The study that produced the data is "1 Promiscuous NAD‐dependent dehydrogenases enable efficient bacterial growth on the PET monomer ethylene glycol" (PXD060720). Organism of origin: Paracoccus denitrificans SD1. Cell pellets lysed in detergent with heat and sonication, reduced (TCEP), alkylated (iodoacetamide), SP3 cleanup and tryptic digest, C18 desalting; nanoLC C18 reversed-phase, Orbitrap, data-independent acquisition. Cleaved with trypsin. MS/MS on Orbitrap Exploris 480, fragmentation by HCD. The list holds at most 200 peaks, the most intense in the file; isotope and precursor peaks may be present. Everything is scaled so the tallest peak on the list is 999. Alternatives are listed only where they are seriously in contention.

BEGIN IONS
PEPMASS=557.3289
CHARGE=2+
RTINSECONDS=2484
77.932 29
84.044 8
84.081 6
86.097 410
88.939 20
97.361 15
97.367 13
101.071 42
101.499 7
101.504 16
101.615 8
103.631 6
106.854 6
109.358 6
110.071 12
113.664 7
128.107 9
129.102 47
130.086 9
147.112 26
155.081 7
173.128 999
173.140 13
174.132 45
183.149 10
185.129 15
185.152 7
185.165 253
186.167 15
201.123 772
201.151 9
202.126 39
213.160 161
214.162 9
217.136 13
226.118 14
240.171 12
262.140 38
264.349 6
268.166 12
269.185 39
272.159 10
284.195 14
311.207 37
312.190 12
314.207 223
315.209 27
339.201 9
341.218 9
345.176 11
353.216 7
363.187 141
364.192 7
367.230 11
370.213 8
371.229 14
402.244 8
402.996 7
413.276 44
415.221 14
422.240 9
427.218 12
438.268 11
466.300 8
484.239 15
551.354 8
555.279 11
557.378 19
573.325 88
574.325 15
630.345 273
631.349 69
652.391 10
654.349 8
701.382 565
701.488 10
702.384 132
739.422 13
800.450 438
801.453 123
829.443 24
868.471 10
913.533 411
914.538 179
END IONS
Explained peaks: 147.112 -> y1; 262.140 -> y2; 363.187 -> y3; 573.325 -> y5; 630.345 -> y6; 701.382 -> y7; 800.450 -> y8; 913.533 -> y9; 201.123 -> b2; 314.207 -> b3; 413.276 -> b4; 129.102 -> y1-H2O; 130.086 -> y1-NH3; 345.176 -> y3-H2O; 466.300 -> b5-H2O; 173.128 -> a2; 155.081 -> int GP; 185.165 -> int VI-CO; 213.160 -> int VI; 226.118 -> int AGP; 268.166 -> int GPI; 284.195 -> int IVA; 312.190 -> int PIT; 339.201 -> int AGPI; 341.218 -> int IVAG; 427.218 -> int PITD; 84.081 -> K-NH3 immonium; 86.097 -> L/I immonium; 174.132 -> a2 13C; 186.167 -> int VI-CO 13C; 202.126 -> b2 13C; 214.162 -> int VI 13C; 315.209 -> b3 13C; 364.192 -> y3 13C; 574.325 -> y5 13C; 631.349 -> y6 13C; 702.384 -> y7 13C; 801.453 -> y8 13C; 914.538 -> y9 13C
Candidate: TVIVAGPITDK
Confidence: 0.99
Close rivals: none
Mods: none
Monoisotopic mass: 1112.6441 Da
Error: -0.8 ppm
Intensity explained: 91%
Cleavages seen: 8 of 10
Observed mass: 1112.643 Da
Residues the ladder does not order: T1-V2, P7-I8